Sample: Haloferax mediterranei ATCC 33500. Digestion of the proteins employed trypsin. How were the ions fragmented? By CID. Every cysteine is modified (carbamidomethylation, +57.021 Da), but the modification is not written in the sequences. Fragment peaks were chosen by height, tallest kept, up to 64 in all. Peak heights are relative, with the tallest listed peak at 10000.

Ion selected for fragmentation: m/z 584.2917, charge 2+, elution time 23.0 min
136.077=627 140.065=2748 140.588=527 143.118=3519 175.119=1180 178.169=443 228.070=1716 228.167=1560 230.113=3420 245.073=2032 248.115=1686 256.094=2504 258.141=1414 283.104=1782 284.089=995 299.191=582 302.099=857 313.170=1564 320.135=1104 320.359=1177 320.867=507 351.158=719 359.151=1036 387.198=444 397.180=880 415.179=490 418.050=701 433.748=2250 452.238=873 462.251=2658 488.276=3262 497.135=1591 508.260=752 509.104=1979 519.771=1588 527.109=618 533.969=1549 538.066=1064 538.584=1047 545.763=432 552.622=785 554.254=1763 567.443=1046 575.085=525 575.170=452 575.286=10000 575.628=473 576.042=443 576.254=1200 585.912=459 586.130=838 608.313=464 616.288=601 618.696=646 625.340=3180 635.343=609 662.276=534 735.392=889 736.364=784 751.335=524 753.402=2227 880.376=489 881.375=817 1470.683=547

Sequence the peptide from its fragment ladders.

The precursor appears at m/z 584.2917 with charge 2+; its neutral mass is 1166.569 Da.

From the C-terminus, the y series, with water plus one proton (19.018) as its origin:
y1 175.119: +156.101 = R
y(n) 488.276: +313.157 = an unresolved gap
y(n) 625.340: +137.064 = H
y(n) 753.402: +128.062 = Q
The whole peptide (MH+) lies 414.17 above the last y ion, matching an unresolved gap

The b-ion series, read from the N-terminus, with a start of 1.007 (one proton):
b2 245.073: +244.066 = a gap that fits D + E (order open)
b3 302.099: +57.026 = G
b4 415.179: +113.080 = L/I
b(n) 751.335: +336.156 = an unresolved gap
b(n) 880.376: +129.041 = E
From the last b ion up to MH+ less water: 269.19 = a gap that fits L/I + R (order open)

The complement of y 488.276 lies 71.03 from b 751.335: A
The complement of y 175.119 lies 113.09 from b 880.376: L/I

That gives <gap 244.066>GLQHAELR; these steps do not settle the rest. Read L as L or I.

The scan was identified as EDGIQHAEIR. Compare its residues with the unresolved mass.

Gap 244.066 -> ED (244.070)
Calculated mass 1166.568 Da; observed 1166.569 Da.

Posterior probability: 99%
Ions assigned:
175.12,y_1+
245.07,b_2+
284.09,b_3-H2O+
302.10,b_3+
313.17,y_5++
415.18,b_4+
433.75,y_7++
462.25,y_8++
488.28,y_4+
519.77,y_9++
575.29,prec-H2O++
608.31,y_5-NH3+
625.34,y_5+
662.28,b_6-H2O+
735.39,y_6-H2O+
736.36,y_6-NH3+
751.34,b_7+
753.40,y_6+
880.38,b_8+